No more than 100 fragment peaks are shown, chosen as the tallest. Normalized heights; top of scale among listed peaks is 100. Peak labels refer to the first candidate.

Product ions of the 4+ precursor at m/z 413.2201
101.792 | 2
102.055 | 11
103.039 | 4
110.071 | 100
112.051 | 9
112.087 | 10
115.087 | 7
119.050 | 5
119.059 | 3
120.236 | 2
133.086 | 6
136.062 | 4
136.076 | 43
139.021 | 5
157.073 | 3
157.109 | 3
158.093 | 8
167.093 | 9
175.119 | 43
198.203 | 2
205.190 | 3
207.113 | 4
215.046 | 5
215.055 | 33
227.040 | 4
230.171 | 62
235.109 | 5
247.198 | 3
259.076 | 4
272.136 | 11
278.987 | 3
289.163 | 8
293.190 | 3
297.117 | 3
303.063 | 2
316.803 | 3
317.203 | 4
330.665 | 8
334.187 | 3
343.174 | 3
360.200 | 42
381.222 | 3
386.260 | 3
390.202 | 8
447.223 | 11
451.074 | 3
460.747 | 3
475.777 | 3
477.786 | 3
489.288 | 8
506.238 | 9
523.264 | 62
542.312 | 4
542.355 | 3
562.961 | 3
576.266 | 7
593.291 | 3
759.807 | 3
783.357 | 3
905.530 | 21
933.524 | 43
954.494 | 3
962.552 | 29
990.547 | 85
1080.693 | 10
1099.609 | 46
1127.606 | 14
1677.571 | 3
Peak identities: y1+ +R at 175.119, y2+ +N at 289.163, y3+ +A at 360.200, y4+ +Y at 523.264, y5++ +H at 330.665, b1+ +(tmt)-C(cam) at 390.202, b2+ +G at 447.223, b3+ +E at 576.266, b4+ +K(tmt) at 933.524, b5+ +G at 990.547, b6+ +H at 1127.606, y1-H2O+ at 157.109, y1-NH3+ at 158.093, y2-NH3+ at 272.136, y3-NH3+ at 343.174, y4-NH3+ at 506.238, a4+ at 905.530, a5+ at 962.552, a6+ at 1099.609, internal-YA-CO at 207.113, internal-YA at 235.109, imm(E) at 102.055, imm(H) at 110.071, imm(R-NH3) at 112.087, imm(Y) at 136.076, tag ion at 230.171
Leading candidate: (tmt)-C(cam)GEK(tmt)GHYANR 0.99
PTMs: a TMT 6/10/11-plex tag on the N-terminus, carbamidomethylation on C1 and a TMT 6/10/11-plex tag on K4 | Formula: C64[13C]8H114N20[15N]2O20S | Calculated monoisotopic mass: 1648.8510 Da | Mass error: +0.2 ppm | Explained intensity: 78% | Bond coverage: 9 of 9 | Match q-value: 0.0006 | Protein match: Cleavage and polyadenylation specificity factor subunit 4 (CPSF4, O95639) | Position in protein: 248-257 | Species: Homo sapiens | Precursor neutral mass: 1648.851 Da | Order taken from the database: none

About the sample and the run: The sample analysed here came from Homo sapiens. The digestion used trypsin. Recorded on Q Exactive HF-X. Multiply charged fragments may be listed at their singly charged m/z, since the data were charge-deconvoluted.